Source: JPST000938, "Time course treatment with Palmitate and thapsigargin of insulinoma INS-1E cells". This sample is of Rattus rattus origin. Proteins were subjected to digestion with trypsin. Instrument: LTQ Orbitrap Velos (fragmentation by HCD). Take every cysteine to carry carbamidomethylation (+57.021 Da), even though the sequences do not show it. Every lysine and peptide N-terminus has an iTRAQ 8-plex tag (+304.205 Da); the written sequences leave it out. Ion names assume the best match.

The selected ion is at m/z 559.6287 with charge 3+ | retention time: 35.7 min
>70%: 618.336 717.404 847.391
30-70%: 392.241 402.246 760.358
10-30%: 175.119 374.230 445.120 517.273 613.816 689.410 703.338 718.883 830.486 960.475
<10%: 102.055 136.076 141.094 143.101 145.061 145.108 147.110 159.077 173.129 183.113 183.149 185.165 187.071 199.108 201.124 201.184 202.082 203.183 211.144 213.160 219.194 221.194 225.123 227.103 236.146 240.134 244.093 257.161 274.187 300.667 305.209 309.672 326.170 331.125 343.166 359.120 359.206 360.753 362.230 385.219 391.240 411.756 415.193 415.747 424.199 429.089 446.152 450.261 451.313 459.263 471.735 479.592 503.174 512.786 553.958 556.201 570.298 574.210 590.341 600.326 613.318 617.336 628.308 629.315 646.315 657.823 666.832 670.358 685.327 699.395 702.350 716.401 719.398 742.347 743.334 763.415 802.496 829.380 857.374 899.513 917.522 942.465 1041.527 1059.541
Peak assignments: 102.055: E immonium | 145.061: int(SG) | 159.077: int(GE-CO) | 173.129: int(LS-CO) | 175.119: y1+ | 183.113: int(LS-H2O) | 185.165: int(VL-CO) | 187.071: int(GE) | 199.108: int(PE-CO) | 201.124: int(LS) | 202.082: int(SGG) | 213.160: int(VL) | 227.103: int(PE) | 244.093: int(GGE) | 257.161: y2-NH3+ | 274.187: y2+ | 305.209: whole tag | 326.170: int(PEV) | 331.125: int(SGGE) | 343.166: y7-H2O++ | 359.120: int(GGED) | 385.219: y4-NH3+ | 392.241: b1+ | 402.246: y4+ | 415.193: y9-H2O++ | 424.199: y9++ | 471.735: y10-H2O++ | 517.273: y5+ | 553.958: parent-NH3+++ | 590.341: a3+ | 600.326: b3-H2O+ | 618.336: b3+ | 628.308: y6-H2O+ | 646.315: y6+ | 685.327: y7-H2O+ | 689.410: a4+ | 699.395: b4-H2O+ | 703.338: y7+ | 717.404: b4+ | 742.347: y8-H2O+ | 743.334: y8-NH3+ | 760.358: y8+ | 802.496: a5+ | 829.380: y9-H2O+ | 830.486: b5+ | 847.391: y9+ | 899.513: b6-H2O+ | 917.522: b6+ | 942.465: y10-H2O+ | 960.475: y10+ | 1041.527: y11-H2O+ | 1059.541: y11+
Candidate: SPEVLSGGEDGAVR
Confidence in the match: very high
Elemental formula: C63[13C]7H117N20[15N]O26 | Error: -2.4 ppm | Cleavages seen: 11 of 13 | Neutral mass: 1675.864 Da | Stretches of unproven order: P2-E3, G11-A12